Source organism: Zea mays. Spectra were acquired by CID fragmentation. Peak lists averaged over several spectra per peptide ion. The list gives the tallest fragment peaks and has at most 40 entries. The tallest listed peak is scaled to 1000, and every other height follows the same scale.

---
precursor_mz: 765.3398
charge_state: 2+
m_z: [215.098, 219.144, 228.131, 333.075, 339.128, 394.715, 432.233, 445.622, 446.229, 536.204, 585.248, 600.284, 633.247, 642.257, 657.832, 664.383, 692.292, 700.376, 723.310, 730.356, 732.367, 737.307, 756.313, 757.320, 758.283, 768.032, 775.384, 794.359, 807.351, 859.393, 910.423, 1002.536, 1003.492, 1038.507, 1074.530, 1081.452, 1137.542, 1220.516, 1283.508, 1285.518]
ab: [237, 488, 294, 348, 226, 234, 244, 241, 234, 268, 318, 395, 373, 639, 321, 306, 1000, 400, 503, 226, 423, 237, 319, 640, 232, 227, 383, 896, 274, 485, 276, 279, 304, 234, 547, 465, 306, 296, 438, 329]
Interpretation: FVN[Deamidated]SGTEAC[Carbamidomethyl]M[Oxidation]GALR
P(correct): 0.90
Formula: C62H100N18O23S2 | Monoisotopic mass: 1528.6650 Da | Cleavages seen: 3 of 13 | Order not fixed by the main ion series: F1-V2, N3-S4, G5-A8, C9-R14
Ions assigned:
| m/z | ion |
|---|---|
| 723.31 | y6 |
| 1081.45 | y10 |
| 1283.51 | y12 |
| 642.26 | y12++ |
| 730.36 | y7-CH4SO |
| 859.39 | y8-CH4SO |
| 633.25 | y12-H2O++ |
| 219.14 | a2 |
| 756.31 | p-H2O++ |